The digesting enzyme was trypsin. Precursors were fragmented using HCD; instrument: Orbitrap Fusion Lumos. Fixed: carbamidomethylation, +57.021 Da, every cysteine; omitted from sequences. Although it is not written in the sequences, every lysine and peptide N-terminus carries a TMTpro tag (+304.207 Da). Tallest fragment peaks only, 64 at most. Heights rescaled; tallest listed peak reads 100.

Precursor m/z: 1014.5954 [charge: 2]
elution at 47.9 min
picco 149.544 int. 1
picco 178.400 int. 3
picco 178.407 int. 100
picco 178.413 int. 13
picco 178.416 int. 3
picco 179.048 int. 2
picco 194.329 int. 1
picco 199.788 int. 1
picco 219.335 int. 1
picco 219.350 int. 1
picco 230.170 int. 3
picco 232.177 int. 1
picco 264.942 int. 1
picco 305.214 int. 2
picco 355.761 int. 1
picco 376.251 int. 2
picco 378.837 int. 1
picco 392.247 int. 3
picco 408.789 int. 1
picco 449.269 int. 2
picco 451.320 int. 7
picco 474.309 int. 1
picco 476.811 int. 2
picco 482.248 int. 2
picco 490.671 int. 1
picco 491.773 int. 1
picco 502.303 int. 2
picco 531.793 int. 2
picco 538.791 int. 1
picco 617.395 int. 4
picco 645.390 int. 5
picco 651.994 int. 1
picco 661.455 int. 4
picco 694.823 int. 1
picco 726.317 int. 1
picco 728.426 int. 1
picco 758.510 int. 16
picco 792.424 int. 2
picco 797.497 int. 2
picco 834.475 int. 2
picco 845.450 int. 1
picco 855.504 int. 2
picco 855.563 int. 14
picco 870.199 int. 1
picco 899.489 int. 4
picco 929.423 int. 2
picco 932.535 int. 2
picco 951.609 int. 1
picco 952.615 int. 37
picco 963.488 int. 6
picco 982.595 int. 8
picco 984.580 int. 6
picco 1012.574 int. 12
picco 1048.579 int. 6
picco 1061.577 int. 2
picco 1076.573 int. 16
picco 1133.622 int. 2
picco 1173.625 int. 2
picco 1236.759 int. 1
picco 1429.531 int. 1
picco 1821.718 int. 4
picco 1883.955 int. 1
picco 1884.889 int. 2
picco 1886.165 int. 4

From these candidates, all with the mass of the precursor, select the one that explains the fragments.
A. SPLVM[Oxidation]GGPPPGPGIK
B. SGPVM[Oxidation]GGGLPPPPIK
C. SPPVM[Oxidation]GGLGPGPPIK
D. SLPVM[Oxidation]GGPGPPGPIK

Pick B, SGPVM[Oxidation]GGGLPPPPIK.

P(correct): 0.99
Annotated peaks: 451.32 = y1 +K, 661.46 = y3 +PI, 758.51 = y4 +P, 855.56 = y5 +P, 952.62 = y6 +P, 1236.76 = y10, 392.25 = b1 +S, 449.27 = b2 +G, 645.39 = b4 +PV, 792.42 = b5 +M[Oxidation], 963.49 = b8 +GGG, 1076.57 = b9 +L, 1173.63 = b10 +P, 728.43 = b5-CH4SO, 899.49 = b8-CH4SO, 1012.57 = b9-CH4SO, 617.40 = a4, 1048.58 = a9, 982.60 = parent-CH4SO 2+, 502.30 = PPPPI internal, 305.21 = cleaved tag